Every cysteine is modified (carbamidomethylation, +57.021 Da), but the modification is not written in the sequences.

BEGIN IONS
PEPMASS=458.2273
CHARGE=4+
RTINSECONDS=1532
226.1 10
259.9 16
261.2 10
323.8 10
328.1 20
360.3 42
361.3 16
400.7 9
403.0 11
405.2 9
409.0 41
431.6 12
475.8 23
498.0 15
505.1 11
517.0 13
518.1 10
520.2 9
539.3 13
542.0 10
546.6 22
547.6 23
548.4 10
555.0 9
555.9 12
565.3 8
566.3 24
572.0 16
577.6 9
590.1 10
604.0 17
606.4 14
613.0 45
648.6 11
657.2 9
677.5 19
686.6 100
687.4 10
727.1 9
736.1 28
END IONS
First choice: HAHGDQYKATDFVVNK - 99%
Modifications: none
Calculated monoisotopic mass: 1828.8856 Da
Precursor mass error: -3.0 ppm
Matched intensity: 49%
Backbone bonds with an ion: 8 of 15
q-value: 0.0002
Order not shown by the fragments: H1-D5, K8-A9, T10-D11, N15-K16
Peak annotations: {"b5++": 259.9, "y2+": 261.2, "b6++": 323.8, "b3-H2O+": 328.1, "y3+": 360.3, "b7++": 405.2, "b11+++": 409.0, "b9++": 505.1, "y5+": 606.4, "b11++": 613.0, "y11++": 657.2, "b12++": 686.6, "b13++": 736.1}

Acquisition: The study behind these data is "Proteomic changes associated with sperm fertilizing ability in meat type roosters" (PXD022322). The material is from Gallus gallus. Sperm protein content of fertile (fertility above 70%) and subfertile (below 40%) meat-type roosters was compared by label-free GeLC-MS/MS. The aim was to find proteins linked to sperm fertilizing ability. Sample conditions: material: spermatozoa. Proteins were subjected to digestion with trypsin. The instrument used was LTQ Orbitrap Velos. The fragment scans are low resolution (about ±0.5 m/z).